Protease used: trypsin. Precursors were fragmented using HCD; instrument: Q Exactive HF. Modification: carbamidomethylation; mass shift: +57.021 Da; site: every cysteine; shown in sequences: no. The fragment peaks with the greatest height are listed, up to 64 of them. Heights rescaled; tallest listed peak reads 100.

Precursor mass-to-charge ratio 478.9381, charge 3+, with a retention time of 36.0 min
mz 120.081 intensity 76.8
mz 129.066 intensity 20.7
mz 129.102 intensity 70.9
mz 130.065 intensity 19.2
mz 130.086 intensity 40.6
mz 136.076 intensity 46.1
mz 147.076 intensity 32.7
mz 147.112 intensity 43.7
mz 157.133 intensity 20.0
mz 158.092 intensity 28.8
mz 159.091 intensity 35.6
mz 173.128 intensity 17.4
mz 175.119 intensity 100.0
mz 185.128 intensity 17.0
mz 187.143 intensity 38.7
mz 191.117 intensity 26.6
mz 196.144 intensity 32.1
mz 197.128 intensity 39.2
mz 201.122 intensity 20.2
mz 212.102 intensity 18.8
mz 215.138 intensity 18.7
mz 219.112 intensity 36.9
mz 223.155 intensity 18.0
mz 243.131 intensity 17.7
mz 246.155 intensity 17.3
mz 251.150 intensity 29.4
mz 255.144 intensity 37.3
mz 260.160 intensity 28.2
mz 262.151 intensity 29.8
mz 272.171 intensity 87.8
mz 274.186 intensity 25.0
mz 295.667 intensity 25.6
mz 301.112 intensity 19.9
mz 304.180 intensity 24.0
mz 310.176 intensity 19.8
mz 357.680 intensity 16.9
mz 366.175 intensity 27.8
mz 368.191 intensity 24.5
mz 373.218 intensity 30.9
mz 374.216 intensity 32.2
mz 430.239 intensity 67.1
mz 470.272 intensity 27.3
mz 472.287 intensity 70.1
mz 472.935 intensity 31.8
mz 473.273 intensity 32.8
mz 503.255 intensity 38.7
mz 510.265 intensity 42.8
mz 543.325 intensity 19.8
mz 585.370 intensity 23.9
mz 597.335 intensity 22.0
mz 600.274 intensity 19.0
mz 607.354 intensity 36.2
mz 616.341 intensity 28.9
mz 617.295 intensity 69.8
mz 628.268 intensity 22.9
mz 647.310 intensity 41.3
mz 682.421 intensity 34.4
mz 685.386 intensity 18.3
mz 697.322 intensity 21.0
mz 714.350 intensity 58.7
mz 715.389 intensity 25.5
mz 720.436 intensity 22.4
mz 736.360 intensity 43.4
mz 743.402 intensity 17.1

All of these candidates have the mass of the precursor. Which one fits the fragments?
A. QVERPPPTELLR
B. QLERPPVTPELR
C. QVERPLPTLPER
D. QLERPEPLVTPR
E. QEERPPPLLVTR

Candidate D.

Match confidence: very strong
Interpreted peaks: 158.092 -> y_1-NH3, 175.119 -> y_1, 255.144 -> y_2-NH3, 272.171 -> y_2, 368.191 -> b_6-H2O(2+), 373.218 -> y_3, 472.287 -> y_4, 472.935 -> precursor-H2O(3+), 473.273 -> precursor-H2O(3+) M+1, 510.265 -> b_4-NH3, 585.370 -> y_5, 597.335 -> y_10(2+), 682.421 -> y_6, 736.360 -> b_6-NH3
Another precursor seems to contribute: KIHIDLPNEQAR (3+, m/z 478.60): 246.155 -> y_2, 374.216 -> y_3, 503.255 -> y_4, 607.354 -> b_5, 617.295 -> y_5, 714.350 -> y_6, 720.436 -> b_6